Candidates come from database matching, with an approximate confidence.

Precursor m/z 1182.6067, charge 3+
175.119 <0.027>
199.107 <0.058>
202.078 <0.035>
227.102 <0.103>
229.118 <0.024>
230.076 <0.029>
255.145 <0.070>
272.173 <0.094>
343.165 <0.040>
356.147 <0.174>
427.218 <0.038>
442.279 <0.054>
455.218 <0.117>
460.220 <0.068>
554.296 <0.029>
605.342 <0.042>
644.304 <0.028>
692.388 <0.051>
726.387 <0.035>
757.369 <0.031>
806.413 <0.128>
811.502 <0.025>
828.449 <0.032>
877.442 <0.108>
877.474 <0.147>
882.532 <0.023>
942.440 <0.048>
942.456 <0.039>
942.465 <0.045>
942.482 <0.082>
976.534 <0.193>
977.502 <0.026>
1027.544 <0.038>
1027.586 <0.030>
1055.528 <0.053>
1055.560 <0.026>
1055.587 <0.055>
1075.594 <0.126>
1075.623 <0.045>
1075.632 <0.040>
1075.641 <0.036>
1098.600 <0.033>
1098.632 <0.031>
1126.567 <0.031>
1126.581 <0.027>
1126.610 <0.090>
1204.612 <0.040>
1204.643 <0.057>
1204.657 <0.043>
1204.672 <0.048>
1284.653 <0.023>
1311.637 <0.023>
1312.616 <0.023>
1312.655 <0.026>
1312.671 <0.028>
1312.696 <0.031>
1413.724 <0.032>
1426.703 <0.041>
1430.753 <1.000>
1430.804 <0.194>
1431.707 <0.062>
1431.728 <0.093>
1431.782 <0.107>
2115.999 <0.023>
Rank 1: TDSRPSIANLAGENSFIDNLPEEVVANSYGLPR (99%)
Mods: none | Bond coverage: 18 of 32 | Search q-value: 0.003
Interpreted peaks: 175.12 [y1]; 199.11 [int. PE-CO]; 227.10 [int. PE]; 229.12 [int. ID]; 230.08 [int. DN]; 255.15 [y2-NH3]; 272.17 [y2]; 343.17 [int. IDN]; 356.15 [int. PEE]; 442.28 [y4]; 455.22 [int. PEEV]; 460.22 [b4]; 605.34 [y5]; 644.30 [b6]; 757.37 [b15 2+]; 806.41 [y7]; 877.44 [y8]; 942.47 [b9]; 976.53 [y9]; 1055.56 [b10]; 1075.59 [y10]; 1098.60 [a11]; 1126.58 [b11]; 1204.64 [y11]; 1284.65 [a13]; 1312.66 [b13]; 1413.72 [y13-NH3]; 1426.70 [b14]; 1430.75 [y13]; 2116.00 [b20]

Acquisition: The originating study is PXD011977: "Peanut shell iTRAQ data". Species: Arachis hypogaea. Conditions of this sample: run type: fraction series; material: shell; extract: high-pH reversed-phase peptide fraction; itraq channels: mixed treatment conditions. Protein digestion was performed with trypsin. Instrument | TripleTOF 5600.